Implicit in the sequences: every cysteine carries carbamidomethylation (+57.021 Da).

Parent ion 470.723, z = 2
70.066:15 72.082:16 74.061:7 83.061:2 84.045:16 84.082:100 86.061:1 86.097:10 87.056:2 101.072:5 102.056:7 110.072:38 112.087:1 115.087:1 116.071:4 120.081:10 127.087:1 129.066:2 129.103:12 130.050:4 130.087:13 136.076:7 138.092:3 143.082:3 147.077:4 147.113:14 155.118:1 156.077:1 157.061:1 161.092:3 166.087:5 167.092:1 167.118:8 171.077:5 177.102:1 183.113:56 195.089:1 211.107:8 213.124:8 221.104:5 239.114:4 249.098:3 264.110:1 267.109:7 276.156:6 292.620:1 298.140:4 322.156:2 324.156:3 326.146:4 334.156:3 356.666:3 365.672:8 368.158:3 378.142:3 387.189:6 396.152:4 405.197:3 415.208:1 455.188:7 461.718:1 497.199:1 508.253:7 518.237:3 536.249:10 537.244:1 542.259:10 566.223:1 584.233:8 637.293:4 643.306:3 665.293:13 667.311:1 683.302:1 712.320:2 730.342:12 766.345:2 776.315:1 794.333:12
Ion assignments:
84.082: imm K-NH3
84.045: imm E-H2O
147.113: y(1)
130.087: y(1)-NH3
665.293: b(5)
794.333: b(6)
129.103: y(1)-H2O
536.249: b(4)
136.076: imm Y
102.056: imm E
508.253: a(4)
387.189: y(3)-H2O
276.156: y(2)
637.293: a(5)
518.237: b(4)-H2O
405.197: y(3)
766.345: a(6)
461.718: precursor-H2O²⁺
776.315: b(6)-H2O
112.087: imm R-NH3
537.244: b(4) isotope
Putative IDs: {"YSEREEK": "60%", "something unlisted": "40%"}

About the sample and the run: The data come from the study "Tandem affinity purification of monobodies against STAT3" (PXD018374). The sample derives from Homo sapiens. The instrument used was Q Exactive.